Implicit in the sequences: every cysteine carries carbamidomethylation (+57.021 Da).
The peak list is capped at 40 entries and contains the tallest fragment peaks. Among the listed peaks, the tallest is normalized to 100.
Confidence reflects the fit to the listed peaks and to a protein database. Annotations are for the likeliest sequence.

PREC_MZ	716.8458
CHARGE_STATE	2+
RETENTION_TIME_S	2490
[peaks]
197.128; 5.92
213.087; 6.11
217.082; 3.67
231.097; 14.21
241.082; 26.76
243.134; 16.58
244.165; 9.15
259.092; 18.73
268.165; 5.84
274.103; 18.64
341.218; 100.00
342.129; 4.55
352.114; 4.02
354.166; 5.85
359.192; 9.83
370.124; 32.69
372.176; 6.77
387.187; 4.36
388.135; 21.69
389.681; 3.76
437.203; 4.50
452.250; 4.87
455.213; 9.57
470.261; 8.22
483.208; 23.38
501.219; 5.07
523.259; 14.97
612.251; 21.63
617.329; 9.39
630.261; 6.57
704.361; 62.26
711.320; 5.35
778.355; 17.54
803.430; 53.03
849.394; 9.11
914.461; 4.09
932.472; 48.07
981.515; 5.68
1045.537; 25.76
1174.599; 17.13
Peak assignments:
244.165  y2
341.218  y3
470.261  y4
617.329  y5
704.361  y6
803.430  y7
932.472  y8
1174.599  y10
259.092  b2
388.135  b3
501.219  b4
630.261  b5
452.250  y4-H2O
914.461  y8-H2O
241.082  b2-H2O
370.124  b3-H2O
483.208  b4-H2O
612.251  b5-H2O
711.320  b6-H2O
231.097  a2
243.134  EL internal
354.166  EEL-H2O internal
372.176  EEL internal
Rank 1: EEELEVSFEPPK (99%)
PTMs: none | Theoretical neutral mass: 1431.6769 Da | Backbone bonds with an ion: 9 of 11 | Neutral mass: 1431.677 Da

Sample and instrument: Conditions of this sample: run type: standard. Fragmentation type: HCD. The sample consists of synthetic peptides.